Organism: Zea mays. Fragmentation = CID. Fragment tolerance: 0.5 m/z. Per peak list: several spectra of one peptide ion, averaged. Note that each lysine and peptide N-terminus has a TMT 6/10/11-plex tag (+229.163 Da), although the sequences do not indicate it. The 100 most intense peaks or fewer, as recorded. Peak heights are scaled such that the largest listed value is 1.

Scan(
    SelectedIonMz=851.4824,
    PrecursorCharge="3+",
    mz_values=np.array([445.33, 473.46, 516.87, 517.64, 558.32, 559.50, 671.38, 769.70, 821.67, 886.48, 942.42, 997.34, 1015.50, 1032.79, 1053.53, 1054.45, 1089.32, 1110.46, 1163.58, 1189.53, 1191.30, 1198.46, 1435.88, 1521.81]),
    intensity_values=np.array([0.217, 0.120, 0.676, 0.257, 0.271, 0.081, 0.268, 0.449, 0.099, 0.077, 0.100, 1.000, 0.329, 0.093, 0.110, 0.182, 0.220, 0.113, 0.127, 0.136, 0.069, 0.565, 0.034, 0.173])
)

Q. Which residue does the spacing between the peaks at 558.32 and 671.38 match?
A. The spacing comes out at 113.06. That corresponds to leucine or isoleucine (L/I), residue mass 113.08.

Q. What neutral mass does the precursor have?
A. The calculation (m/z − 1.00728) × 3 returns 2551.425 Da.

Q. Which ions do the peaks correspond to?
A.
445.33	b2
516.87	y5 2+
558.32	b3
559.50	b3 isotope
671.38	b4
769.70	y9 2+
886.48	b6
997.34	b13 2+
1015.50	b7
1032.79	y5
1053.53	b14 2+
1054.45	y14 2+
1089.32	b15 2+

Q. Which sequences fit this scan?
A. SQILSQEFGWDKDLAK
Match confidence: 99%
Alternative assignments: none